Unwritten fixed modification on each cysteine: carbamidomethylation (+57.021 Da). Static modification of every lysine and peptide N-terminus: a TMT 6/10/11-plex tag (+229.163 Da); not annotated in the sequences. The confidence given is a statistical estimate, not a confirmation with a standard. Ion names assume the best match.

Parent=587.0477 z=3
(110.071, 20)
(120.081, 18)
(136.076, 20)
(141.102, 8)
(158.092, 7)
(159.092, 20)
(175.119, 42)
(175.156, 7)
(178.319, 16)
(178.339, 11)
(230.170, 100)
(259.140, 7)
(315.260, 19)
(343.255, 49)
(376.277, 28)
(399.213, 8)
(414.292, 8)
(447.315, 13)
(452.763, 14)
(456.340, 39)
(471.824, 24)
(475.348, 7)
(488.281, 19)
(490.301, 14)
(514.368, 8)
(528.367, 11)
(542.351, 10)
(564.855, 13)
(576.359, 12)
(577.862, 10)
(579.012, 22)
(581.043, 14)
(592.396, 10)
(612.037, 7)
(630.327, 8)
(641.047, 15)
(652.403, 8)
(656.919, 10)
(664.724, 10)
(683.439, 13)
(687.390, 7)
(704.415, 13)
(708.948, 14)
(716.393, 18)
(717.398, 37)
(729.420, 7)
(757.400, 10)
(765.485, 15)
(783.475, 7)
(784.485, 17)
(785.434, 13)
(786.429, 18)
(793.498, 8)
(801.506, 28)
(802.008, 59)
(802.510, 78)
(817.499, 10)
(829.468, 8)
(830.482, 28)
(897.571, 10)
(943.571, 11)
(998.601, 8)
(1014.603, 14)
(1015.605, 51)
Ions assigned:
| m/z | ion |
|---|---|
| 376.28 | y1 +K |
| 447.32 | y2 +A |
| 576.36 | y3 +E |
| 704.42 | y4 +Q |
| 817.50 | y5 +I |
| 652.40 | y7^2 +KE |
| 708.95 | y8^2 +L |
| 343.26 | b1 +L |
| 456.34 | b2 +L |
| 471.82 | b4^2 +KE |
| 528.37 | b5^2 +I |
| 592.40 | b6^2 +Q |
| 656.92 | b7^2 +E |
| 687.39 | y4-NH3 |
| 315.26 | a1 |
| 581.04 | parent-H2O^3 |
| 230.17 | intact tag |
First choice: LLKEIQEAK [0.99]
Modifications: only the fixed ones
Elemental formula: C72[13C]12H146N15[15N]3O21
Calculated mass: 1758.1224 Da
Mass error: -0.6 ppm
Bond coverage: 7 of 8
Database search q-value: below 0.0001
Protein: Rho guanine nucleotide exchange factor 12 (ARHGEF12, Q9NZN5)
Taxon: Homo sapiens

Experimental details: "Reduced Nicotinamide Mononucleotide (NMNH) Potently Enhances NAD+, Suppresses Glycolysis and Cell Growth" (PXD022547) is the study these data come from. The sample under study is from Homo sapiens. The enzyme used for digestion was trypsin. Spectra were recorded on Orbitrap Fusion Lumos using HCD fragmentation.